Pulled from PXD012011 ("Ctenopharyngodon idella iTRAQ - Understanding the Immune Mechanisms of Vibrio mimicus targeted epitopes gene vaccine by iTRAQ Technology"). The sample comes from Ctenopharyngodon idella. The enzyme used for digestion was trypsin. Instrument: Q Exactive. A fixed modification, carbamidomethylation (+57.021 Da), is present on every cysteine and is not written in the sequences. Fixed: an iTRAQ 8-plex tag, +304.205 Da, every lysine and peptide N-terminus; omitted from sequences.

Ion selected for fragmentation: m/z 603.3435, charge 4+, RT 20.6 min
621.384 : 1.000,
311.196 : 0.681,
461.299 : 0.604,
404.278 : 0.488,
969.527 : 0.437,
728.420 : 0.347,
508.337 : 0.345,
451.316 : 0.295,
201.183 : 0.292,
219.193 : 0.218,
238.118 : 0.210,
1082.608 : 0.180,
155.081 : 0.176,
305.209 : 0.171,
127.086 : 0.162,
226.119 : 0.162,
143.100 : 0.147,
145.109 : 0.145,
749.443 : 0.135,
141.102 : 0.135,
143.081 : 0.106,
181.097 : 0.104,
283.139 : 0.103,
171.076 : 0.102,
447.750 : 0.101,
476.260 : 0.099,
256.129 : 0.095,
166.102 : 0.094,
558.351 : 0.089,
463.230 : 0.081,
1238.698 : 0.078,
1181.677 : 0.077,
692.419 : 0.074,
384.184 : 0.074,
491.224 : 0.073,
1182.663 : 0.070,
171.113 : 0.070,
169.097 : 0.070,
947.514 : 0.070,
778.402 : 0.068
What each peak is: 451.32 y1, 508.34 y2, 621.38 y3, 311.20 y3(2+), 692.42 y4, 749.44 y5, 404.28 b1, 461.30 b2, 558.35 b3, 728.42 b5, 969.53 b8, 1082.61 b9, 1181.68 b10, 1238.70 b11, 127.09 internal-GP-CO, 141.10 internal-PA-CO, 143.08 internal-P(+15.99)G-CO, 155.08 internal-GP, 169.10 internal-PA, 171.08 internal-P(+15.99)G, 171.11 internal-GI, 226.12 internal-GPA, 238.12 internal-GPT-H2O, 256.13 internal-GPT, 283.14 internal-GPAG, 305.21 cleaved tag
Candidate peptides: {"VGPP(+15.99)GPSGIVGPAGPTGAP(+15.99)GK": "70%", "another sequence or form": "30%"}
Neutral mass: 2409.345 Da